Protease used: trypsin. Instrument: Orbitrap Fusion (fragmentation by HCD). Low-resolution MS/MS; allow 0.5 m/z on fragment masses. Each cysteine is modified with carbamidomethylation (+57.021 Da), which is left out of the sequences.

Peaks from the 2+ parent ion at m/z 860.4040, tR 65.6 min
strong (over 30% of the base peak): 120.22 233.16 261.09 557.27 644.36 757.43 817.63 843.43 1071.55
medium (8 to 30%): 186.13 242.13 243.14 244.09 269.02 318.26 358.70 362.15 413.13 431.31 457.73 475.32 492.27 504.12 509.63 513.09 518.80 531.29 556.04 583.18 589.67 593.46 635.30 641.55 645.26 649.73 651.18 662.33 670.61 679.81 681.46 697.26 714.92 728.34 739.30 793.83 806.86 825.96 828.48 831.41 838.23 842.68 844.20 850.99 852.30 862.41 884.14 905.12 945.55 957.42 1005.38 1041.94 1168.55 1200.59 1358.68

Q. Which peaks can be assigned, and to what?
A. 120.22 [F immonium], 233.16 [a2], 243.14 [b2-H2O], 261.09 [b2], 362.15 [b3], 431.31 [b4-H2O], 492.27 [a5], 557.27 [y5], 644.36 [y6], 645.26 [y6 M+1], 679.81 [y13(2+)], 757.43 [y7], 828.48 [y8], 945.55 [b9-H2O], 957.42 [y9], 1071.55 [y10], 1200.59 [y11], 1358.68 [y13]

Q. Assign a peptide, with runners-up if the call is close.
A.
#1 LFTSAENEALSGACHL	0.99